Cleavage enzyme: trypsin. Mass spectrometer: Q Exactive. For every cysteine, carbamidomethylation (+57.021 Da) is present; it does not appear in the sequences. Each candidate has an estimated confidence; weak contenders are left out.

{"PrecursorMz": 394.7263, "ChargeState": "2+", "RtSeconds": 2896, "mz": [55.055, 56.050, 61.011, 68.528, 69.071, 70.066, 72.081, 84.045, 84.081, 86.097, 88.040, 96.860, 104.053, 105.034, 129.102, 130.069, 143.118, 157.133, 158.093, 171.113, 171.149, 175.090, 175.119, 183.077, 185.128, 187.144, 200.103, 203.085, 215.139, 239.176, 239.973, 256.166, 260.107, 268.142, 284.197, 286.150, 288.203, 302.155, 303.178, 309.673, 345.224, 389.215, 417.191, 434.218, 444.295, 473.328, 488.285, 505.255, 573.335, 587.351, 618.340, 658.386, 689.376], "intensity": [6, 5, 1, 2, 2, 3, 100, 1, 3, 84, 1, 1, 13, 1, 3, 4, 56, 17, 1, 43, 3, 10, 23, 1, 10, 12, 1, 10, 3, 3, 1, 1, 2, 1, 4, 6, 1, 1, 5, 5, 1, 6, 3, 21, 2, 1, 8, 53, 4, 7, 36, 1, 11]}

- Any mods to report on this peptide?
  No.

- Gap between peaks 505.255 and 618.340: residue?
  They sit 113.085 apart, and that matches leucine or isoleucine (L/I) (residue mass 113.084).

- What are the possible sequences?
    VAIAMQR | near certain

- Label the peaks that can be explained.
  72.081 → imm V
84.045 → imm Q-NH3
86.097 → imm L/I
104.053 → imm M
143.118 → a2
157.133 → internal-AI-CO
158.093 → y1-NH3
171.113 → b2
175.090 → internal-AM-CO
175.119 → y1
185.128 → internal-AI
203.085 → internal-AM
256.166 → internal-AIA
260.107 → internal-MQ
284.197 → b3
286.150 → y2-NH3
303.178 → y2
309.673 → y5++
417.191 → y3-NH3
434.218 → y3
505.255 → y4
618.340 → y5
689.376 → y6

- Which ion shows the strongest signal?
  The peak at m/z 72.081 is imm V: the immonium ion of valine.

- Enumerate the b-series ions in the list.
  b2 and b3.

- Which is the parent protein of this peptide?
  Probable non-ribosomal peptide synthetase (PA2402, Q9I179), residues 4590 to 4596; the same sequence is also encoded elsewhere (other genes: 1).